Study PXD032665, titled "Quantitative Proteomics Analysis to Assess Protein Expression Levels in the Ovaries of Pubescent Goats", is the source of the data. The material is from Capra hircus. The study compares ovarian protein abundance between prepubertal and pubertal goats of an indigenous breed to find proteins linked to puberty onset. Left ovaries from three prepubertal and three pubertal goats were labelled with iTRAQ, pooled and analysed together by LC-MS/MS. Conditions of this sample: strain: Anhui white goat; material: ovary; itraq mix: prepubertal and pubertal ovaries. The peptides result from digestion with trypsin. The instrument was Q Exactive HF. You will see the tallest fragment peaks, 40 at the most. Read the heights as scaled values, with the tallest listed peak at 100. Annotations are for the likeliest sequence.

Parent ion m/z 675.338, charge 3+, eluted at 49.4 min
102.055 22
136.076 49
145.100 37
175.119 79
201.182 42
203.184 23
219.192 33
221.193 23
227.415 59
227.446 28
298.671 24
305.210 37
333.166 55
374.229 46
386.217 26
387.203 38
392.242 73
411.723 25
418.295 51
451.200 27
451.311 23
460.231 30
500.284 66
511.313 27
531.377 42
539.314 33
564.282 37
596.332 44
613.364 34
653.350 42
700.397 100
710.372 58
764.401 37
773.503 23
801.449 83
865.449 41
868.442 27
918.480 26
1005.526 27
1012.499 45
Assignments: 102.055 -> E immonium, 175.119 -> y1, 305.210 -> cleaved tag, 392.242 -> b1, 451.200 -> y3, 500.284 -> y4-64, 511.313 -> a2, 539.314 -> b2, 564.282 -> y4, 596.332 -> b3, 613.364 -> y5-64, 653.350 -> b4, 700.397 -> y6-64, 710.372 -> b5, 764.401 -> y6, 801.449 -> y7-64, 865.449 -> y7, 868.442 -> b7, 1012.499 -> b9
Leading candidate: [iTRAQ8plex]-SFGGGTGSGFTSLLM[Oxidation]ER
Confidence: very strong
Alternatives: none in contention
Molecular formula: C80[13C]7H138N23[15N]O29S; Explained intensity: 56%; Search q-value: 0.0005; Precursor neutral mass: 2022.992 Da; Peptide ends: one end was not made by the enzyme